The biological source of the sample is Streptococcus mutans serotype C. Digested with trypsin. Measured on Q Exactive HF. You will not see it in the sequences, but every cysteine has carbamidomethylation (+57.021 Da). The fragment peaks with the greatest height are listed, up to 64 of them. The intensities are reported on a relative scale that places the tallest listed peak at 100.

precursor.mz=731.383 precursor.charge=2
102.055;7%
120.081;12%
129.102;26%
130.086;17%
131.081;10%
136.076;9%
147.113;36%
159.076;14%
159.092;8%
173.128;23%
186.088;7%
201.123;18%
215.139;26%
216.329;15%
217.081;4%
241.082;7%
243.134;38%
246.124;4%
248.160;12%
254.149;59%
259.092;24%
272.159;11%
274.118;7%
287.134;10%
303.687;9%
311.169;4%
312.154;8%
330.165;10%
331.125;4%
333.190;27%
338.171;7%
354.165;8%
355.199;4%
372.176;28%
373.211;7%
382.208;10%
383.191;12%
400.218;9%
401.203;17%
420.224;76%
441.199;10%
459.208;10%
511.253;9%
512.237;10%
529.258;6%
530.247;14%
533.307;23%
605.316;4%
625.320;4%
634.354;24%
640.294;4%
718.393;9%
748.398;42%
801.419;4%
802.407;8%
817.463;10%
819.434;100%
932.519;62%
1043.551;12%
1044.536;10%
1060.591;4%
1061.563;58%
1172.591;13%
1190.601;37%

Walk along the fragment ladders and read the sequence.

The 2+ precursor at m/z 731.383 corresponds to a neutral mass of 1460.751 Da.

y series from the C-terminal end, starting value H2O + H+ (19.018):
y1 147.113: +128.095 = K
y2 333.190: +186.077 = W
y3 420.224: +87.034 = S
y4 533.307: +113.083 = L/I
y5 634.354: +101.047 = T
y6 748.398: +114.044 = N
y7 819.434: +71.036 = A
y8 932.519: +113.085 = L/I
y9 1061.563: +129.044 = E
y10 1190.601: +129.038 = E
Gap from the last y ion to MH+: 271.16 = an open gap

The b-ion series, read from the N-terminus, with a start of 1.007 (one proton):
b2 159.076: +158.069 = a gap that fits A + S, or G + T (order open)
b3 272.159: +113.083 = L/I
b4 401.203: +129.044 = E
b5 530.247: +129.044 = E

These steps get as far as [158.069]LEELANTLSWK, leaving the gaps open. L = Leu or Ile.

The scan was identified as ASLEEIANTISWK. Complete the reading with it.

- AS: calculated 158.069, observed 158.069
Calculated mass 1460.751 Da; observed 1460.751 Da.

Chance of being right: 99%
Assignments: {"imm. E": 102.055, "y1-H2O": 129.102, "y1-NH3": 130.086, "a2": 131.081, "y1": 147.113, "b2": 159.076, "imm. W": 159.092, "internal SL-CO": 173.128, "internal AN": 186.088, "internal SL": 201.123, "internal TI": 215.139, "internal EE-H2O": 241.082, "internal LE": 243.134, "internal SW-CO": 246.124, "b3-H2O": 254.149, "internal EE": 259.092, "b3": 272.159, "internal SW": 274.118, "internal ANT": 287.134, "internal SLE-H2O": 312.154, "internal SLE": 330.165, "y2": 333.190, "internal LEE-H2O": 354.165, "internal LEE": 372.176, "a4": 373.211, "b4-H2O": 383.191, "internal IANT": 400.218, "b4": 401.203, "y3": 420.224, "internal SLEE": 459.208, "b5-H2O": 512.237, "b5": 530.247, "y4": 533.307, "b6-H2O": 625.320, "y5": 634.354, "y6": 748.398, "y7-H2O": 801.419, "y7-NH3": 802.407, "y7": 819.434, "y8": 932.519, "y9-H2O": 1043.551, "y9-NH3": 1044.536, "y9": 1061.563, "y10-H2O": 1172.591, "y10": 1190.601}